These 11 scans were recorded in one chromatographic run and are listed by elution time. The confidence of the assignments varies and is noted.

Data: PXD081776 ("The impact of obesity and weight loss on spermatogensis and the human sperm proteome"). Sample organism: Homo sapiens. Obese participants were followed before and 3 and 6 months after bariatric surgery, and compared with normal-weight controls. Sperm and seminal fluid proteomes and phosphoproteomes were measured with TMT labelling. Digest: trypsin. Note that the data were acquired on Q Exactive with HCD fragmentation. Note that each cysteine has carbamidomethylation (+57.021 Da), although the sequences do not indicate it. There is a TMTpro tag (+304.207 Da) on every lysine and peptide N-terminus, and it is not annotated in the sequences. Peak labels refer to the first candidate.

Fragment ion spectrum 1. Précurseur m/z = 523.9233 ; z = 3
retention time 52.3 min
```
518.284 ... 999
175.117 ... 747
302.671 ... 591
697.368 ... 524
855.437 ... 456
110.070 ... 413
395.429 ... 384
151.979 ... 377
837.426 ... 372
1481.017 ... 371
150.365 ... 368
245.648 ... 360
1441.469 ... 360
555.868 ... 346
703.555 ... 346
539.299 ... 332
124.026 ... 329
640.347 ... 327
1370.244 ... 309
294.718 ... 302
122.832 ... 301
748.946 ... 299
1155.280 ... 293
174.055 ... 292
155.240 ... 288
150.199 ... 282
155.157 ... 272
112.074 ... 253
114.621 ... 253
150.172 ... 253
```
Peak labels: {"y(1)": 175.117, "y(4)": 539.299, "y(5)": 640.347, "y(6)": 697.368, "y(8)": 855.437, "y(8)-18": 837.426, "b(3)-98": 518.284, "imm. H": 110.070}
Proposed sequence: GS[+79.9663]SVGTGTNLHR (55%); GSS[+79.9663]VGTGTNLHR (40%)
Too few site-determining ions to place the modification firmly.
Protein match: Serine/threonine-protein kinase D1 (PRKD1, Q15139)

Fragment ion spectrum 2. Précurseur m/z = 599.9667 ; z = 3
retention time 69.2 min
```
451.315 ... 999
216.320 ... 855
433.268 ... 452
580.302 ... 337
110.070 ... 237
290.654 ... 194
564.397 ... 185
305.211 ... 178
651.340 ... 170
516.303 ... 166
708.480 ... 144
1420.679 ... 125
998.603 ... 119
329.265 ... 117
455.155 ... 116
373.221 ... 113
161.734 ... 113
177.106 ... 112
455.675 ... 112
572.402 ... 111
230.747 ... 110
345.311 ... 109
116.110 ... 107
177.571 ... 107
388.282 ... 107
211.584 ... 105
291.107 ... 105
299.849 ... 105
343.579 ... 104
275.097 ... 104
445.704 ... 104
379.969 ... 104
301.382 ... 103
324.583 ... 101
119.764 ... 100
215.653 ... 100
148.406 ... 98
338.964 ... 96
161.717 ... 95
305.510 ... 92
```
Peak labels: {"y(1)": 451.315, "y(2)": 564.397, "b(2)": 433.268, "b(3)": 580.302, "b(4)": 651.340, "b(3)-64": 516.303, "cleaved tag": 305.211}
Proposed sequence: GAM[+15.9949]ATGS[+79.9663]GSNLK (40%); GAM[+15.9949]AT[+79.9663]GSGSNLK (25%); GAM[+15.9949]ATGSGS[+79.9663]NLK (25%)
Too few site-determining ions to place the modification firmly.
Protein match: Protein FAM209B (FAM209B, Q5JX69)

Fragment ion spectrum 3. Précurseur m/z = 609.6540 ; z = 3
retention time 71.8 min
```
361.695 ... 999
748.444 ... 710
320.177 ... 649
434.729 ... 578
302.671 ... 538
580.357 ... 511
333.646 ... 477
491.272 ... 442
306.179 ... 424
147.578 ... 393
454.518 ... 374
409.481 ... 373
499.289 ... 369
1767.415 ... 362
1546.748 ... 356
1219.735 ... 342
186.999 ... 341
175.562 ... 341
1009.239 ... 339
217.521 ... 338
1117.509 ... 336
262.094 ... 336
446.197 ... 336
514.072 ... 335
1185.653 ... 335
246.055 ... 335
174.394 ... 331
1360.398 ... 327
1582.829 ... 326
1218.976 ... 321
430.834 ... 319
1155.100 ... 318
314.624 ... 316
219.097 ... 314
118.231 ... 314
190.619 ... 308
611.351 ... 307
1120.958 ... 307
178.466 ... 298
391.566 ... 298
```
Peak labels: {"y(2)": 580.357, "y(4)": 748.444, "b(2)": 499.289, "b(3)^2": 333.646, "b(4)-98^2": 320.177, "b(6)-98^2": 434.729, "b(7)-98^2": 491.272}
Proposed sequence: GHS[+79.9663]ATQLPAEK (95%)
Formula: C64[13C]14H130N17[15N]4O26P | Precursor error: -10.0 ppm | Protein match: Testis-specific H1 histone (H1-7, Q75WM6)

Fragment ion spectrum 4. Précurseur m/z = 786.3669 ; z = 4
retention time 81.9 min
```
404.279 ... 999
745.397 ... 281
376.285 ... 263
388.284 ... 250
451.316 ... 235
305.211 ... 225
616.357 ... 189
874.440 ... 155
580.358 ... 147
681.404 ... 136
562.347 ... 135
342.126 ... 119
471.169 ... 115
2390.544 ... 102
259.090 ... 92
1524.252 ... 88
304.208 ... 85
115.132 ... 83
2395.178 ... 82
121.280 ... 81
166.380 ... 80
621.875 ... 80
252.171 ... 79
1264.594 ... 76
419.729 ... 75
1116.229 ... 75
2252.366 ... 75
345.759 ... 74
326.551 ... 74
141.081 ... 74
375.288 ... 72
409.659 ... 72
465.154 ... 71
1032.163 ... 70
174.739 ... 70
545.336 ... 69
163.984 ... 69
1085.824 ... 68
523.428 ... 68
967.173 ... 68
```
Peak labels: {"y(1)": 451.316, "y(2)": 580.358, "y(3)": 681.404, "y(5)^2": 621.875, "b(1)": 404.279, "b(3)": 616.357, "b(4)": 745.397, "b(5)": 874.440, "y(2)-18": 562.347, "a(1)": 376.285, "internal EE": 259.090, "internal PDE": 342.126, "internal PDEE": 471.169, "cleaved tag": 305.211}
Proposed sequence: VPDEEENEES[+79.9663]DNEKETEK (90%)
Formula: C109[13C]21H208N25[15N]6O55P | Precursor error: -9.9 ppm | Protein match: DNA topoisomerase 2-alpha (TOP2A, P11388)

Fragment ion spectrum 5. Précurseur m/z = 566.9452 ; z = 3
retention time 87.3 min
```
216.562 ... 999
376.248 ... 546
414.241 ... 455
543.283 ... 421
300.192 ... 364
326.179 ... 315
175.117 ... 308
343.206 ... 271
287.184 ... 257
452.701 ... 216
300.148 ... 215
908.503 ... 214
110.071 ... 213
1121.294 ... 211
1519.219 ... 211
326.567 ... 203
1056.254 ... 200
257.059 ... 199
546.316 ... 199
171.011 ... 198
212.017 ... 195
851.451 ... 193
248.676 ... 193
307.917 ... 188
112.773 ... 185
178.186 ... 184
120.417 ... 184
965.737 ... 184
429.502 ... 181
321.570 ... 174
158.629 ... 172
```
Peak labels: {"y(1)": 175.117, "y(3)": 343.206, "y(4)": 414.241, "y(5)": 543.283, "b(1)": 376.248, "y(3)-17": 326.179, "b(3)-98": 546.316}
Proposed sequence: ATS[+79.9663]VGDQLEAPAR (75%); AT[+79.9663]SVGDQLEAPAR (20%)
Too few site-determining ions to place the modification firmly.
Protein match: Phospholipid-transporting ATPase IB (ATP8A2, Q9NTI2)

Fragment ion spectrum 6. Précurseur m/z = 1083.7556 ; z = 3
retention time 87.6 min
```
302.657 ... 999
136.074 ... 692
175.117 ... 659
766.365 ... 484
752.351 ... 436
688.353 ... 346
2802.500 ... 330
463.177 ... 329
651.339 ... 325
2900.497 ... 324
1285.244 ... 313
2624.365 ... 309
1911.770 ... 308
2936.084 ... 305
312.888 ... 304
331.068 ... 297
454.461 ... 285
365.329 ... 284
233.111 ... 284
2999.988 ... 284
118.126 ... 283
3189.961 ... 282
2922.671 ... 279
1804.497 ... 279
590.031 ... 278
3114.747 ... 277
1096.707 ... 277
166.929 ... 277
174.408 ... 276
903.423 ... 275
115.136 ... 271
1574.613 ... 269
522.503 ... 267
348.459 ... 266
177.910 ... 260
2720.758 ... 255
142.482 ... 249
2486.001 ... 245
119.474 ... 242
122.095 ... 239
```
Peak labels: {"y(1)": 175.117, "y(5)": 651.339, "y(6)": 766.365, "y(7)": 903.423, "b(4)": 752.351, "y(13)-98": 1574.613, "b(4)-64": 688.353, "internal PSYD": 463.177, "imm. Y": 136.074}
Proposed sequence: EGM[+15.9949]NPSYDEYADS[+79.9663]DEDQHDAYLER (60%); EGM[+15.9949]NPS[+79.9663]YDEYADSDEDQHDAYLER (15%); EGM[+15.9949]NPSY[+79.9663]DEYADSDEDQHDAYLER (5%)
Too few site-determining ions to place the modification firmly.
Protein match: FACT complex subunit SSRP1 (SSRP1, Q08945)

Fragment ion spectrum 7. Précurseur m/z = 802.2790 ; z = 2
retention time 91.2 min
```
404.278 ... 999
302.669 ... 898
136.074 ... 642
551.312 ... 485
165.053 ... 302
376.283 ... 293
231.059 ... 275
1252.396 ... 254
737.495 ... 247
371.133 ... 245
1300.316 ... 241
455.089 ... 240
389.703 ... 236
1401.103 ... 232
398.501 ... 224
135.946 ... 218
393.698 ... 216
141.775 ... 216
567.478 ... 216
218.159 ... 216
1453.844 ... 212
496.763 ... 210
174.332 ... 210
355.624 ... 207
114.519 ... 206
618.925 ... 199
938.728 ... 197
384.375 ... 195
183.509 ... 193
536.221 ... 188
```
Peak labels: {"b(1)": 404.278, "b(2)": 551.312, "a(1)": 376.283, "imm. Y": 136.074}
Proposed sequence: VM[+15.9949]DS[+79.9663]DEDDDY (30%); VM[+15.9949]DSDEDDDY[+79.9663] (30%)
Too few site-determining ions to place the modification firmly.

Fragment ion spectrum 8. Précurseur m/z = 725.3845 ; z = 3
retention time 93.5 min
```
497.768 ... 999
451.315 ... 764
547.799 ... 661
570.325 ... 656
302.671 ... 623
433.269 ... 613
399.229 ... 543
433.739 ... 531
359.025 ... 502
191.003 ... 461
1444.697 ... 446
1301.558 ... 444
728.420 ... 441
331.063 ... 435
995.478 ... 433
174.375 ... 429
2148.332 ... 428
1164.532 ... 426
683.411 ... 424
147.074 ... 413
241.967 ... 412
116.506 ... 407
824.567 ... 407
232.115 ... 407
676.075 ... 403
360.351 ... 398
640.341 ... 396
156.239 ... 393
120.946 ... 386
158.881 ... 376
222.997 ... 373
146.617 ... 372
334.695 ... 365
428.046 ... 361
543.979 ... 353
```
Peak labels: {"y(1)": 451.315, "y(3)": 728.420, "b(1)": 433.269, "b(2)": 570.325, "b(3)": 683.411, "b(5)^2": 399.229, "b(6)-98^2": 433.739, "b(7)-98^2": 497.768}
Proposed sequence: QHLGGS[+79.9663]QQLLNYK (99%)
Formula: C81[13C]14H155N22[15N]4O29P | Precursor error: -10.4 ppm | Protein match: Semenogelin-2 (SEMG2, Q02383)

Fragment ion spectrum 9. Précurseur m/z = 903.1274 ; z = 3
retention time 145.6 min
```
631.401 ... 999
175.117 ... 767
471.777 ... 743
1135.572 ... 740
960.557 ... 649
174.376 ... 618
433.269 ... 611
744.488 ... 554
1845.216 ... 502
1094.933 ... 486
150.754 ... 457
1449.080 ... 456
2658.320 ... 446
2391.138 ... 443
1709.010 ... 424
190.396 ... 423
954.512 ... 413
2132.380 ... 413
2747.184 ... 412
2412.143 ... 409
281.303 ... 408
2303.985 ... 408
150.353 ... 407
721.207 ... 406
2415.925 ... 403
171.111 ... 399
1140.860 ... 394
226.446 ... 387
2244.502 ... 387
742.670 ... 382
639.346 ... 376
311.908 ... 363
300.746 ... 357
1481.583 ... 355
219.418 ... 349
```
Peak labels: {"y(1)": 175.117, "b(4)": 631.401, "b(5)": 744.488, "b(7)": 960.557, "y(12)-98": 1135.572}
Proposed sequence: LAAAISEVVSQTPAS[+79.9663]TTQAGAPPR (20%); LAAAISEVVSQTPASTT[+79.9663]QAGAPPR (15%); LAAAISEVVSQTPAST[+79.9663]TQAGAPPR (15%)
Too few site-determining ions to place the modification firmly.

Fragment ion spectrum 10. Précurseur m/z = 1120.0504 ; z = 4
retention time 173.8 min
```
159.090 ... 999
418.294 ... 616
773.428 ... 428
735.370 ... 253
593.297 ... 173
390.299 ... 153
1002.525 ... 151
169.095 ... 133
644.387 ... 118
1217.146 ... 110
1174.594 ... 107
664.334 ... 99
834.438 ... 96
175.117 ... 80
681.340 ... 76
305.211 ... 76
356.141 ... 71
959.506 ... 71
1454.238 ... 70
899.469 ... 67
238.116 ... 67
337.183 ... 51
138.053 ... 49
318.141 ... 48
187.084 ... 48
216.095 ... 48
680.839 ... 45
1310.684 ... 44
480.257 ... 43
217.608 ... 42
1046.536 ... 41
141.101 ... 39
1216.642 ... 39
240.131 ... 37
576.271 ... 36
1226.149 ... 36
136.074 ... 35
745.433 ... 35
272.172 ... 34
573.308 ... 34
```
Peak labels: {"y(1)": 175.117, "y(5)": 593.297, "y(6)": 664.334, "y(7)": 735.370, "y(8)": 834.438, "y(10)": 1002.525, "b(1)": 418.294, "b(3)": 644.387, "b(4)": 773.428, "b(5)": 959.506, "b(6)": 1046.536, "b(7)": 1174.594, "y(5)-17": 576.271, "y(24)-98^2": 1216.642, "b(23)-17^2": 1454.238, "a(1)": 390.299, "a(4)": 745.433, "internal PA-28": 141.101, "internal PA": 169.095, "internal SQ": 216.095, "internal PAA": 240.131, "internal PGY": 318.141, "internal PPAA": 337.183, "internal PEE": 356.141, "internal PGYVR": 573.308, "imm. Y": 136.074, "imm. W": 159.090, "cleaved tag": 305.211}
Proposed sequence: LPEEWSQWLGGSSWPGYVRPLPPAAIES[+79.9663]PAVAAPAYSR (85%)
Formula: C199[13C]7H304N49[15N]2O59P | Precursor error: -12.1 ppm | Protein match: Heat shock protein beta-1 (HSPB1, P04792)

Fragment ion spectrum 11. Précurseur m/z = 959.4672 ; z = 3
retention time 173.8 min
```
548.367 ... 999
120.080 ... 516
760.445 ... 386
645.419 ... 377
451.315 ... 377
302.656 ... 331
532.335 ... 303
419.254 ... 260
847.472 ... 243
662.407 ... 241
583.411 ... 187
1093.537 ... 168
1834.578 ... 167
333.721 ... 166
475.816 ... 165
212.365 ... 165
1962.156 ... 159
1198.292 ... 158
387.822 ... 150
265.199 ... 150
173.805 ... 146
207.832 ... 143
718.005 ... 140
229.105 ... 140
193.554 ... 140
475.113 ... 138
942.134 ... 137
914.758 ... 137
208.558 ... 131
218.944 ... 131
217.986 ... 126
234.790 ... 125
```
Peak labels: {"y(1)": 451.315, "y(2)": 548.367, "y(3)": 662.407, "b(1)": 419.254, "b(2)": 532.335, "b(3)": 645.419, "b(4)": 760.445, "b(5)": 847.472, "b(7)": 1093.537, "imm. F": 120.080}
Proposed sequence: NLIDSMDQSAFAGFS[+79.9663]FVNPK (60%); NLIDSMDQS[+79.9663]AFAGFSFVNPK (25%)
Too few site-determining ions to place the modification firmly.
Protein match: Protein kinase C delta type (PRKCD, Q05655)